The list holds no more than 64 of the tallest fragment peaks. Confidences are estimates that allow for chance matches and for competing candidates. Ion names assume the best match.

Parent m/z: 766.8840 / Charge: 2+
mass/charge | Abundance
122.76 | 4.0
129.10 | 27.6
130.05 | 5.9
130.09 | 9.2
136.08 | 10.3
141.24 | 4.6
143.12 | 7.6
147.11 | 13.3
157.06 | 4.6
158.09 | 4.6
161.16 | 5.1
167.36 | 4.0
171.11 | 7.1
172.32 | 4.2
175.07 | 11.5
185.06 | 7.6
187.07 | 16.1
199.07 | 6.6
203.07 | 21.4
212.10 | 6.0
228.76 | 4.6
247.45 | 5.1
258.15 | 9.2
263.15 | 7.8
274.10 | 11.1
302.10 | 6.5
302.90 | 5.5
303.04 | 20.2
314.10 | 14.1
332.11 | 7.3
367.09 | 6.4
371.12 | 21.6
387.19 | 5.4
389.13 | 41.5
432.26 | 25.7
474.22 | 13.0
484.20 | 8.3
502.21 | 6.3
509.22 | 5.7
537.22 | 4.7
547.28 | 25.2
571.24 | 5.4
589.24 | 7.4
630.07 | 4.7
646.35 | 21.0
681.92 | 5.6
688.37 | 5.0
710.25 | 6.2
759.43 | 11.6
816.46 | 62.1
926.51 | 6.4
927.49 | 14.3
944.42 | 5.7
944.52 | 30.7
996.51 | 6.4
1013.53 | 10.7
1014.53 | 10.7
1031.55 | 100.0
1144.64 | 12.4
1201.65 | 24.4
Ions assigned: 147.11 is y1 +K, 432.26 is y3 +RE, 547.28 is y4 +D, 646.35 is y5 +V, 759.43 is y6 +L, 816.46 is y7 +G, 944.52 is y8 +Q, 1031.55 is y9 +S, 1144.64 is y10 +L, 1201.65 is y11 +G, 203.07 is b2 +DS, 332.11 is b3 +E, 389.13 is b4 +G, 502.21 is b5 +L, 589.24 is b6 +S, 129.10 is y1-18, 130.09 is y1-17, 258.15 is y2-18, 926.51 is y8-18, 927.49 is y8-17, 1013.53 is y9-18, 1014.53 is y9-17, 185.06 is b2-18, 314.10 is b3-18, 371.12 is b4-18, 484.20 is b5-18, 571.24 is b6-18, 175.07 is a2, 474.22 is a5, 143.12 is int(GL-28), 171.11 is int(GL), 187.07 is int(EG), 274.10 is int(SEG), 387.19 is int(SEGL)
Call: DSEGLSQGLVDREK (high, 99%)
Modified residues: none
Monoisotopic mass: 1531.7478 Da
Error: +3.7 ppm
Intensity explained: 80%
Backbone bonds with an ion: 11 of 13
Source protein: Chromogranin-A (CHGA, P10645)
Location: 202-215
Taxon: Homo sapiens
Neutral mass: 1531.753 Da
Residues whose order the peaks leave open: D1-S2, R12-E13

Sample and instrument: The material is from Homo sapiens. Conditioned medium collected 24 h after 10 µM forskolin stimulation; 10 kDa filtrate peptides desalted by C18 and SCX STAGE tips; nano-LC on Poroshell C18 (95 min gradient), Orbitrap HF-X, data-dependent top-15 HCD. The protease used was trypsin. MS/MS fragmentation: HCD.